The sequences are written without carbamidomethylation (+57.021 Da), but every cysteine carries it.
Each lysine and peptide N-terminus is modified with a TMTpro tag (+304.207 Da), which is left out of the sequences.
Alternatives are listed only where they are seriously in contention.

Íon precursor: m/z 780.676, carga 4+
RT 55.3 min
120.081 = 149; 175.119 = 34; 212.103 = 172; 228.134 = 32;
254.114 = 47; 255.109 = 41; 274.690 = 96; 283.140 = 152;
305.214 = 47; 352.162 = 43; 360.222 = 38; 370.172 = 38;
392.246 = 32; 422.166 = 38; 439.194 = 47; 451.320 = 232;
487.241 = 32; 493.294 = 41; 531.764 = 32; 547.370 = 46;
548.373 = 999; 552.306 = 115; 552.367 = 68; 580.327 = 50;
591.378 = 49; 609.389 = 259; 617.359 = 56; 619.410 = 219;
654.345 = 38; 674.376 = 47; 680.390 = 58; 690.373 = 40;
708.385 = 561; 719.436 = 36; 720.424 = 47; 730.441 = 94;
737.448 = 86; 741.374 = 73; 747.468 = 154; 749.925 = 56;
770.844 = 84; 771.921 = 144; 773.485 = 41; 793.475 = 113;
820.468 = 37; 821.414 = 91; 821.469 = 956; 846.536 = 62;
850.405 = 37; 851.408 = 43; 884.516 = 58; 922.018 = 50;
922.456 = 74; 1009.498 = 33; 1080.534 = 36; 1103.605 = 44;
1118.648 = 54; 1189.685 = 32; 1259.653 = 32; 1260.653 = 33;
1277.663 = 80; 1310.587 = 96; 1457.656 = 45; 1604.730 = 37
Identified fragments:
  548.373 y2
  821.469 b5
  708.385 b4
  451.320 y1
  619.410 y3
  212.103 internal PN
  747.468 y4
  283.140 internal PNA
  793.475 a5
  274.690 y2^2
  730.441 y4-17
  1277.663 b10
  846.536 y5
  680.390 a4
  1118.648 y8
  922.018 y16^2
  580.327 b3
  305.214 tag ion
  1103.605 b8
  493.294 b2
  690.373 b4-18
  370.172 internal PNAS
  1260.653 b10-18 iso1
  392.246 b1
  1259.653 b10-18
  1189.685 y9
  228.134 internal VQ
Suggested sequence: STSQIPNASSPSSPTALANGTVQAPK
Match probability: 99%
PTMs: only the fixed ones
Formula: C121[13C]14H225N33[15N]4O46
Calculated mass: 3118.6756 Da
From protein: Lysophospholipid acyltransferase LPCAT4 (Lpcat4, Q6NVG1)
Position in protein: 495-520
Measured neutral mass: 3118.675 Da
Order taken from the database: P6-A8, P11-L17, N19-T21

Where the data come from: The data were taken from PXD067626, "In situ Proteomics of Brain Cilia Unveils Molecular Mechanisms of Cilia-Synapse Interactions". Sample from Mus musculus. Sample conditions: extract: streptavidin-enriched biotinylated proteins; fraction: fraction 8. For digestion, trypsin was used. The data were collected using HCD fragmentation.